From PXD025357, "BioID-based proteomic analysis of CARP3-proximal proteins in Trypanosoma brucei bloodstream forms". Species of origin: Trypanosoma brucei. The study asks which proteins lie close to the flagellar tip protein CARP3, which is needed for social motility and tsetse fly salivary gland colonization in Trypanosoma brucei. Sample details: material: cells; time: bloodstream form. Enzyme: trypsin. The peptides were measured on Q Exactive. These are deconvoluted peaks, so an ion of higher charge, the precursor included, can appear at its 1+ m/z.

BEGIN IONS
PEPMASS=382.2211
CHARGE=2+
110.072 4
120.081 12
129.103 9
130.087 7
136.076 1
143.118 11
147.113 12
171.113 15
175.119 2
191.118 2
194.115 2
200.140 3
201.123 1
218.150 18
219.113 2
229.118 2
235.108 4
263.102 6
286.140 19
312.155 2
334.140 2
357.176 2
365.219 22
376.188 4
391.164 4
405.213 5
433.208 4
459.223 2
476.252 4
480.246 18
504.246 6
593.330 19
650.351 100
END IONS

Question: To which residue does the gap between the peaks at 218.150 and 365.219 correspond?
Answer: A gap of 147.069 fits phenylalanine (F), residue mass 147.068.

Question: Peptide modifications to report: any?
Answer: No, nothing to report.

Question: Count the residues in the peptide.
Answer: It has 7 residues.

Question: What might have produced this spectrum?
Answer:
#1 LGLDFAK 99%

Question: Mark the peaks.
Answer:
mz,ion
120.081,imm F
129.103,y1-H2O
130.087,y1-NH3
143.118,a2
147.113,y1
171.113,b2
191.118,internal-FA-CO
200.140,y2-H2O
201.123,y2-NH3
218.150,y2
219.113,internal-FA
229.118,internal-LD
235.108,internal-DF-CO
263.102,internal-DF
286.140,internal-GLD
334.140,internal-DFA
365.219,y3
376.188,internal-LDF
433.208,internal-GLDF
480.246,y4
593.330,y5
650.351,y6

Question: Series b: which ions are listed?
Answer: b2.

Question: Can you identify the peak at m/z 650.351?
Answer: That's y6 at m/z 650.351, in other words the last 6 residues (GLDFAK), charge 1+.

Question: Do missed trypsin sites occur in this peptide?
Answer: No missed cleavages.